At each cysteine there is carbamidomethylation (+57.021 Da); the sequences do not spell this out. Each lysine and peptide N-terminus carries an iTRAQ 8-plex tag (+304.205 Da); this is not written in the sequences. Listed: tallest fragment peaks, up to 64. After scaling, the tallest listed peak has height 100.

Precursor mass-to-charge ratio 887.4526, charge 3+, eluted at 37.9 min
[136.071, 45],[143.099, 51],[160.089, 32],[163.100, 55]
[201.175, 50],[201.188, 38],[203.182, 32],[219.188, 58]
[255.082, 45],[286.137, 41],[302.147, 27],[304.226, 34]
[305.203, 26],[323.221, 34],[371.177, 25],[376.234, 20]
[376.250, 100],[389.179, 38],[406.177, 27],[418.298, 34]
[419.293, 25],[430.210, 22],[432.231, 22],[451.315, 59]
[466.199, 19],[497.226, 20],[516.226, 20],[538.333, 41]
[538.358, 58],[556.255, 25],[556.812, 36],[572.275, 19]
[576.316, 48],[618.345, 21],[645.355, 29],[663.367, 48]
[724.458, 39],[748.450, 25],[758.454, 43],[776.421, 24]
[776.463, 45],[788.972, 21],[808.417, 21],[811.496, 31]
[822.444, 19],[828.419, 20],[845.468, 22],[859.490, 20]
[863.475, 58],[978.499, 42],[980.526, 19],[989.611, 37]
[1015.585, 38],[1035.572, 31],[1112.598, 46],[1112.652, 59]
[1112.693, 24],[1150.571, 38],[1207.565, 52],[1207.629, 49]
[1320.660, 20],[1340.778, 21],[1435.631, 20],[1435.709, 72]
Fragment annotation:
451.32	y1 +K
538.36	y2 +S
724.46	y4 +SV
811.50	y5 +S
1015.59	y7 +GF
1112.65	y8 +P
556.81	y8^2
376.25	b1 +A
663.37	b4 +AES
776.46	b5 +I
863.48	b6 +S
978.50	b7 +D
1150.57	b9 +GD
1207.57	b10 +G
1320.66	b11 +I
1435.71	b12 +D
645.36	b4-18
758.45	b5-18
845.47	b6-18
419.29	a2
748.45	a5
Suggested sequence: AAESISDGDGIDIPGFSSVSK - 0.99
Mods: only the fixed ones | Molecular formula: C101[13C]14H186N28[15N]2O41 | Theoretical neutral mass: 2659.3802 Da | Precursor error: -16.6 ppm | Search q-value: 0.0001 | Protein match: Glycosyltransferase (Ahy_B05g077196, A0A444Z4G9) | Species: Arachis hypogaea | Precursor neutral mass: 2659.336 Da

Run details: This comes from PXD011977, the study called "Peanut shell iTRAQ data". Sample source (organism): Arachis hypogaea. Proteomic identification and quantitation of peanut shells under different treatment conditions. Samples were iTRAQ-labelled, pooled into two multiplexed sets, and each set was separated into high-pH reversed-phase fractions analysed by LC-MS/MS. Sample conditions: run type: fraction series; material: shell; extract: high-pH reversed-phase peptide fraction; itraq channels: mixed treatment conditions. Proteins were proteolysed with trypsin. Data acquired on TripleTOF 5600.